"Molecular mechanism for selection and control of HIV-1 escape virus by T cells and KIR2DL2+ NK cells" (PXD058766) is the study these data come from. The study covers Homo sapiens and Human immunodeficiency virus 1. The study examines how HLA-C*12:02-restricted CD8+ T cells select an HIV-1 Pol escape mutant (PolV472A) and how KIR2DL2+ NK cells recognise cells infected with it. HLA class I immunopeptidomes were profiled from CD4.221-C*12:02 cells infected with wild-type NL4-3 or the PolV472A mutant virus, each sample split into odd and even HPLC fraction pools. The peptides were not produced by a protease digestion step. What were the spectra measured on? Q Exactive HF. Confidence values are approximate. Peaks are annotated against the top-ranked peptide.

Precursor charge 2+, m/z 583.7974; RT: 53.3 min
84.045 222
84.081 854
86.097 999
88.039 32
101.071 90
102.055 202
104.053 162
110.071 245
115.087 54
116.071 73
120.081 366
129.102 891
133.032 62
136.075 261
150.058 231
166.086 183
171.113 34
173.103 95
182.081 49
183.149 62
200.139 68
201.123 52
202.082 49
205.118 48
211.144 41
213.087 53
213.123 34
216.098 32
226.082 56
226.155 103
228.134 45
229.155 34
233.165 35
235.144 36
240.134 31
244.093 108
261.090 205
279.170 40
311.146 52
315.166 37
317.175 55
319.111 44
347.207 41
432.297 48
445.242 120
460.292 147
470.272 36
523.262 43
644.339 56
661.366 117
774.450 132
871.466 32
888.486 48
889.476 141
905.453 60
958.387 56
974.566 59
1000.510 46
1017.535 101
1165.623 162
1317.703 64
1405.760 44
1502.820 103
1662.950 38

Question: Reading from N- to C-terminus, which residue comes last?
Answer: M = methionine.

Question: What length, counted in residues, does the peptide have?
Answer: The peptide is 10 residues long.

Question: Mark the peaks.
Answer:
y1+ +M	150.06
b2+ +KA	200.14
b3+ +F	347.21
b4+ +I	460.29
b6+ +SN	661.37
b7+ +L	774.45
b8+ +N	888.49
b9+ +E	1017.54
y2-H2O+	261.09
b6-NH3+	644.34
b8-NH3+	871.47
b9-NH3+	1000.51
a4+	432.30
int. ISN	315.17
Imm-E-H2O	84.05
Imm-K-NH3	84.08
Imm-L/I	86.10
Imm-E	102.06
Imm-M	104.05
Imm-F	120.08

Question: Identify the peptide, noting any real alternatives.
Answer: KAFISNLNEM (near certain, 99%)

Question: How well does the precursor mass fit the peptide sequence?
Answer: From the calculated m/z, 583.7973, an error of +0.1 ppm follows.

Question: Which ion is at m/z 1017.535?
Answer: m/z 1017.535 is assigned as b9+, that is, the first 9 residues (KAFISNLNE), charge 1+.

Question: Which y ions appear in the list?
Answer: y1.

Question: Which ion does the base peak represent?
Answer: m/z 86.097 is assigned as Imm-L/I, that is, the immonium ion of leucine or isoleucine.